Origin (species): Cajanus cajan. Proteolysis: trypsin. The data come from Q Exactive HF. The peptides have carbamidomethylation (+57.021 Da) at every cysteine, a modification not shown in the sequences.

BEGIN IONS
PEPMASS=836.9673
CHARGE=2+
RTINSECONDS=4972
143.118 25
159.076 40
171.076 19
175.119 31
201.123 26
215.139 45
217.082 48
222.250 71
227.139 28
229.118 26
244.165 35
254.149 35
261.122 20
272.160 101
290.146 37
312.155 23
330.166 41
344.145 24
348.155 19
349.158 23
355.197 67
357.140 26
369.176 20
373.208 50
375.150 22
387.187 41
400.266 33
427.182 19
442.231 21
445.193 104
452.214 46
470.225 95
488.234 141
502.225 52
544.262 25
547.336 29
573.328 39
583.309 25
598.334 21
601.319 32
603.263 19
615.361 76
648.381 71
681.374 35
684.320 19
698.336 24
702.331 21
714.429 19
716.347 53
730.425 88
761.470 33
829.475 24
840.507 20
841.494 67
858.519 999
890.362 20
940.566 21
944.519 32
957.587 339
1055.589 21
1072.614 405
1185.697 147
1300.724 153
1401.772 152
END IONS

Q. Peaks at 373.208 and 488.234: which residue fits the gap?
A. The gap equals 115.026 and corresponds to aspartate (D), which has a residue mass of 115.027.

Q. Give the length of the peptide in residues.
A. 15 residues in total.

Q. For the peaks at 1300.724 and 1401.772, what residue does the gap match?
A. Delta = 101.048; match: threonine (T) (residue mass 101.048).

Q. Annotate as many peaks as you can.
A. 244.165 -> y2, 400.266 -> y3, 547.336 -> y4, 648.381 -> y5, 761.470 -> y6, 858.519 -> y7, 957.587 -> y8, 1072.614 -> y9, 1185.697 -> y10, 1300.724 -> y11, 1401.772 -> y12, 159.076 -> b2, 272.160 -> b3, 373.208 -> b4, 488.234 -> b5, 601.319 -> b6, 716.347 -> b7, 227.139 -> y2-NH3, 840.507 -> y7-H2O, 841.494 -> y7-NH3, 940.566 -> y8-NH3, 1055.589 -> y9-NH3, 254.149 -> b3-H2O, 355.197 -> b4-H2O, 470.225 -> b5-H2O, 583.309 -> b6-H2O, 698.336 -> b7-H2O, 573.328 -> a6, 201.123 -> int DI-CO, 215.139 -> int IT, 217.082 -> int TD, 229.118 -> int DI, 312.155 -> int DVP, 330.166 -> int ITD, 344.145 -> int DID, 387.187 -> int GITD, 445.193 -> int TDID, 615.361 -> int PITFR

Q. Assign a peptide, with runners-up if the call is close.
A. TGITDIDVPITFRPK - 0.99

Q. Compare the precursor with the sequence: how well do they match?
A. +0.3 ppm, based on a calculated m/z of 836.9671.